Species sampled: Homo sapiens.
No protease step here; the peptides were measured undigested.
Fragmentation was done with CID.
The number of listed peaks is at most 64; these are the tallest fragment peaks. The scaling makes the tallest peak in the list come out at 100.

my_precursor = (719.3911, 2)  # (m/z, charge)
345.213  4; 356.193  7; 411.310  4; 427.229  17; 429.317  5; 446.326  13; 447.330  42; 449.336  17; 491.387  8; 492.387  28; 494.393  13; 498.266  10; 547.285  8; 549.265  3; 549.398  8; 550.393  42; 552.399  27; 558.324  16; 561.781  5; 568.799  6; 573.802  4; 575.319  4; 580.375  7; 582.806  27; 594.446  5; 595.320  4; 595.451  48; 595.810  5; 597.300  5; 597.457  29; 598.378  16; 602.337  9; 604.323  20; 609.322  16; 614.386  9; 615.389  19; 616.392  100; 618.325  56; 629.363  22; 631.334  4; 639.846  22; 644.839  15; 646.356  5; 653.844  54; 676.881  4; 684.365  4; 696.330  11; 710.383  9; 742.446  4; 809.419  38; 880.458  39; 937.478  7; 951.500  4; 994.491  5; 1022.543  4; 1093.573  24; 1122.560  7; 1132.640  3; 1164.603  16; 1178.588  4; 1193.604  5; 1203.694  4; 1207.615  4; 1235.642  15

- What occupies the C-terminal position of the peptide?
  L/I, that is, leucine or isoleucine.

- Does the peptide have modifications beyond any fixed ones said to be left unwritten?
  The answer is no.

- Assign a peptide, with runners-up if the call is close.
  SFAKDFLAGGVAAAI [near certain, 99%]

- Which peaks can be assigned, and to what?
  y(4)+ 345.213
b(11)++ 547.285
b(5)+ 549.265
y(7)+ 558.324
b(12)-H2O++ 573.802
b(12)++ 582.806
y(13)++ 602.337
b(13)-H2O++ 609.322
b(13)++ 618.325
y(8)+ 629.363
b(14)-H2O++ 644.839
b(14)++ 653.844
b(6)+ 696.330
prec-H2O++ 710.383
y(9)+ 742.446
b(7)+ 809.419
b(8)+ 880.458
b(9)+ 937.478
b(10)+ 994.491
b(11)+ 1093.573
y(12)+ 1132.640
b(12)+ 1164.603
b(13)+ 1235.642

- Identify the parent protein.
  ADP/ATP translocase 2 (SLC25A5, P05141), residues 7 to 21.

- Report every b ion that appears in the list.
  b5, b6, b7, b8, b9, b10, b11, b12, b13 and b14.

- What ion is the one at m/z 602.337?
  The peak at m/z 602.337 is assigned to y(13)++, which represents the last 13 residues (AKDFLAGGVAAAI), charge 2+.

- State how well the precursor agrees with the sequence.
  Computed m/z 719.3905, giving +0.9 ppm error.